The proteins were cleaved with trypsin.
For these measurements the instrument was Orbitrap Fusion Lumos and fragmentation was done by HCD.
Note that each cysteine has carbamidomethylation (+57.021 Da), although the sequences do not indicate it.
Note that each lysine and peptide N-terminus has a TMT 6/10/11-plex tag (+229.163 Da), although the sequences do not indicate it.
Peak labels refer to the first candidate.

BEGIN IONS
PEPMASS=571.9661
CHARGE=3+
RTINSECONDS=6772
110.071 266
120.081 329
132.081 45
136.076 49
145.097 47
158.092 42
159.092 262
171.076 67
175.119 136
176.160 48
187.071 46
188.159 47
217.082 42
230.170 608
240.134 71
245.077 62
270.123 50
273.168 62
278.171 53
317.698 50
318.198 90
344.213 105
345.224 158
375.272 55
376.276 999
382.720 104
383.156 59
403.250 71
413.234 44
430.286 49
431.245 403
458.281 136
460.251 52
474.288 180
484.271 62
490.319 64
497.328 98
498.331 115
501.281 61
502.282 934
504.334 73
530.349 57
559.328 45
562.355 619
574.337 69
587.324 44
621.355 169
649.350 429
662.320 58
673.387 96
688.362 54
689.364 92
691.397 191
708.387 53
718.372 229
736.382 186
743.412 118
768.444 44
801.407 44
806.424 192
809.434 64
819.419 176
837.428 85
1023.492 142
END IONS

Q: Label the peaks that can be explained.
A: 376.276 y1 +K | 562.355 y2 +W | 691.397 y3 +E | 806.424 y4 +D | 344.213 b1 +N | 431.245 b2 +S | 502.282 b3 +A | 649.350 b4 +F | 736.382 b5 +S | 837.428 b6 +T | 1023.492 b8 +AD | 273.168 y2-NH3²⁺ | 673.387 y3-H2O | 413.234 b2-H2O | 484.271 b3-H2O | 718.372 b5-H2O | 819.419 b6-H2O | 403.250 a2 | 474.288 a3 | 621.355 a4 | 708.387 a5 | 809.434 a6 | 187.071 AD internal | 217.082 DE-CO internal | 245.077 DE internal | 120.081 immonium F | 159.092 immonium W | 230.170 whole tag

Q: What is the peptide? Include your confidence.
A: NSAFSTADEWK [0.99]

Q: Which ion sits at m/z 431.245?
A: Ion b2 is the peak at m/z 431.245: the first 2 residues (NS), charge 1+.

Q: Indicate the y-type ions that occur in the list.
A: y1, y2, y3 and y4.

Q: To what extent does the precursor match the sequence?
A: The mass error is -0.6 ppm, as the calculated m/z is 571.9665.